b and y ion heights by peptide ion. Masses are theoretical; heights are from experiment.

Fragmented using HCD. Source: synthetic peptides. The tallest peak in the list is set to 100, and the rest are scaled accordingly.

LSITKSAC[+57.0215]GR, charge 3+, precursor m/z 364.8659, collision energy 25
- 175.119 (1) "y1"
- 201.123 (22) "b2"
- 232.140 (2) "y2"
- 339.671 (22) "y6 2+"
- 390.195 (51) "y7 2+"
- 392.171 (5) "y3"
- 446.737 (32) "y8 2+"
- 463.208 (13) "y4"
- 490.253 (100) "y9 2+"
- 550.240 (67) "y5"
- 678.335 (23) "y6"
- 779.383 (27) "y7"

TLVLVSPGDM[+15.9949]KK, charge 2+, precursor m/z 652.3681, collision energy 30
- 147.113 (3) "y1"
- 215.139 (98) "b2"
- 314.207 (87) "b3"
- 389.692 (9) "y7 2+"
- 422.243 (8) "y3"
- 427.292 (36) "b4"
- 439.226 (7) "y8 2+"
- 495.768 (16) "y9 2+"
- 526.360 (9) "b5"
- 545.302 (29) "y10 2+"
- 594.292 (4) "y5"
- 601.844 (3) "y11 2+"
- 613.392 (1) "b6"
- 691.344 (62) "y6"
- 778.376 (100) "y7"
- 877.445 (65) "y8"
- 990.529 (57) "y9"
- 1089.597 (26) "y10"

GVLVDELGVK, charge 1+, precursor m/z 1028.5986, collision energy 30
- 147.113 (22) "y1"
- 157.097 (12) "b2"
- 246.181 (13) "y2"
- 270.181 (74) "b3"
- 303.203 (61) "y3"
- 369.250 (19) "b4"
- 416.287 (100) "y4"
- 484.277 (13) "b5"
- 545.329 (67) "y5"
- 613.319 (46) "b6"
- 660.356 (53) "y6"
- 726.403 (22) "b7"
- 759.425 (30) "y7"
- 783.425 (51) "b8"
- 872.509 (36) "y8"
- 882.493 (30) "b9"

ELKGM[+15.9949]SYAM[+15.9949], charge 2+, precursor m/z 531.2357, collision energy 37
- 166.053 (100) "y1"
- 237.090 (46) "y2"
- 243.134 (1) "b2"
- 371.229 (1) "b3"
- 400.154 (2) "y3"
- 428.250 (2) "b4"
- 575.286 (3) "b5"
- 662.318 (5) "b6"
- 819.338 (3) "y7"
- 825.381 (2) "b7"
- 896.418 (1) "b8"

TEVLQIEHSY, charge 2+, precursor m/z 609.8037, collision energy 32
- 182.081 (8) "y1"
- 231.098 (100) "b2"
- 269.113 (11) "y2"
- 330.166 (29) "b3"
- 406.172 (30) "y3"
- 443.250 (3) "b4"
- 445.224 (1) "y7 2+"
- 535.215 (14) "y4"
- 571.309 (1) "b5"
- 648.299 (16) "y5"
- 776.357 (16) "y6"
- 889.441 (28) "y7"
- 988.510 (23) "y8"
- 1117.552 (1) "y9"

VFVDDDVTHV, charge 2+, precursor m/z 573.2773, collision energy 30
- 118.086 (3) "y1"
- 247.144 (78) "b2"
- 255.145 (27) "y2"
- 346.213 (3) "b3"
- 356.193 (21) "y3"
- 450.209 (2) "y8 2+"
- 455.261 (6) "y4"
- 461.239 (1) "b4"
- 523.743 (4) "y9 2+"
- 570.288 (8) "y5"
- 685.315 (16) "y6"
- 800.342 (67) "y7"
- 899.411 (100) "y8"
- 1028.468 (1) "b9"
- 1046.479 (21) "y9"

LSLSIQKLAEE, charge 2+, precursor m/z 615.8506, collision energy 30
- 148.060 (33) "y1"
- 201.123 (100) "b2"
- 277.103 (11) "y2"
- 359.193 (13) "y6 2+"
- 401.239 (19) "b4"
- 415.735 (9) "y7 2+"
- 461.224 (5) "y4"
- 515.793 (7) "y9 2+"
- 559.309 (26) "y10 2+"
- 589.319 (26) "y5"
- 642.382 (9) "b6"
- 717.378 (50) "y6"
- 770.477 (23) "b7"
- 830.462 (35) "y7"
- 883.561 (19) "b8"
- 917.494 (64) "y8"
- 954.598 (22) "b9"
- 1030.578 (24) "y9"
- 1083.641 (9) "b10"
- 1117.610 (21) "y10"